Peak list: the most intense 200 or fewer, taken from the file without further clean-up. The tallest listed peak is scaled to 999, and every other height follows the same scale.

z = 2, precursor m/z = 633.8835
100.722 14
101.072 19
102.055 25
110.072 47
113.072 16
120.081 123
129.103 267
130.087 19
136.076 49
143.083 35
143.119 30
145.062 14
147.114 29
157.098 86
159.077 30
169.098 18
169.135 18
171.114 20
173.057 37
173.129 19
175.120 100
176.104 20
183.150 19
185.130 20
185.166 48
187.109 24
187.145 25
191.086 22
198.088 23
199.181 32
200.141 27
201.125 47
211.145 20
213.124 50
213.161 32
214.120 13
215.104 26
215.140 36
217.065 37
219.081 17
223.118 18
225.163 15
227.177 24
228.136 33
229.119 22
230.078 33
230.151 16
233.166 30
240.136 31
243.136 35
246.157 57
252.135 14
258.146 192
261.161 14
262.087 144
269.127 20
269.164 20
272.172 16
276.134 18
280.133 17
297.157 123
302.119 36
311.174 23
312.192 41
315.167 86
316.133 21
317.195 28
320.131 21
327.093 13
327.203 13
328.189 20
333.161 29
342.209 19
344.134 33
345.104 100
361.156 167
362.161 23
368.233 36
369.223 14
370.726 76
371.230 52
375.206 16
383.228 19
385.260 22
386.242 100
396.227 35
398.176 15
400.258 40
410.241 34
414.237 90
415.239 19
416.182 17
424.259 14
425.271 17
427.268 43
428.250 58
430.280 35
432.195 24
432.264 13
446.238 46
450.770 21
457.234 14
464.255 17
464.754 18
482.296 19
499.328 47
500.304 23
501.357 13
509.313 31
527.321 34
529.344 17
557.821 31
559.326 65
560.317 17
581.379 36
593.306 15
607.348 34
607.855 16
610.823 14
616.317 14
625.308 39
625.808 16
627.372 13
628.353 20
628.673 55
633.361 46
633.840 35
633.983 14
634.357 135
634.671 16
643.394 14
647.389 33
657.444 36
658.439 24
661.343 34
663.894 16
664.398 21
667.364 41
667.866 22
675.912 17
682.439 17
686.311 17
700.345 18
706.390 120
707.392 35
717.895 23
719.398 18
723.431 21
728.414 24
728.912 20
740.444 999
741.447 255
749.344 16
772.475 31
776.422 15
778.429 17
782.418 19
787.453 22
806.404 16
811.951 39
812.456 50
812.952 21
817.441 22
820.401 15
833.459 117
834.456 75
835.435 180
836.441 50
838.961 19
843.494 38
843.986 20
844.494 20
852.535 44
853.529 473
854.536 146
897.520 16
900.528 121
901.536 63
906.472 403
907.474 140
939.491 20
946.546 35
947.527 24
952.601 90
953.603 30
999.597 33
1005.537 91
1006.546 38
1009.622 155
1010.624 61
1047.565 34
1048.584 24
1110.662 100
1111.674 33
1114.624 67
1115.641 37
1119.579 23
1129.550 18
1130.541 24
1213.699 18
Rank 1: GVTGVLPNVLAAR
P(correct): 99%
Elemental formula: C56H99N17O16
Calculated mass: 1265.7456 Da
Matched intensity: 43%
Cleavages seen: 11 of 12
Measured neutral mass: 1265.752 Da
Order taken from the database: G1-V2
Peak labels: 129.103 -> a2 | 143.083 -> internal AA | 157.098 -> b2 | 159.077 -> internal TG | 173.129 -> internal VT-CO | 175.120 -> y1 | 183.150 -> internal LP-CO | 185.130 -> internal LA | 185.166 -> internal VL-CO | 201.125 -> internal VT | 211.145 -> internal LP | 213.161 -> internal VL | 214.120 -> internal NV | 230.151 -> a3 | 240.136 -> b3-H2O | 246.157 -> y2 | 258.146 -> b3 | 297.157 -> b4-H2O | 311.174 -> internal PNV | 315.167 -> b4 | 317.195 -> y3 | 327.203 -> internal NVL | 370.726 -> y7++ | 371.230 -> internal TGVL | 386.242 -> a5 | 396.227 -> b5-H2O | 414.237 -> b5 | 415.239 -> b5 M+1 | 424.259 -> internal VLPN | 427.268 -> y8++ | 430.280 -> y4 | 499.328 -> a6 | 509.313 -> b6-H2O | 527.321 -> b6 | 529.344 -> y5 | 643.394 -> y6 | 740.444 -> y7 | 741.447 -> y7 M+1 | 853.529 -> y8 | 854.536 -> y8 M+1 | 952.601 -> y9 | 953.603 -> y9 M+1 | 1009.622 -> y10 | 1010.624 -> y10 M+1 | 1110.662 -> y11 | 1111.674 -> y11 M+1
Probable co-eluting peptide: DGGDVELVDVGADGVVKVR, 3+, precursor 633.66. Ions: 173.057 -> b2 | 230.078 -> b3 | 345.104 -> b4 | 501.357 -> y4 | 657.444 -> y6 | 772.475 -> y7 | 900.528 -> y9 | 999.597 -> y10 | 1114.624 -> y11 | 1213.699 -> y12

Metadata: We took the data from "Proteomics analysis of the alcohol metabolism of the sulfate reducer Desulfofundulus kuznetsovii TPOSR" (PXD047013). Sample species: Desulfofundulus sp. TPOSR. Sample details: strain: TPOSR (DSM 110707); genome: GCF_011393055.1; material: cells; treatment: lactate (20 mM) as electron donor; time: mid-exponential phase. Digested with trypsin. Tandem mass spectra were obtained on Orbitrap Exploris 480 by means of HCD fragmentation.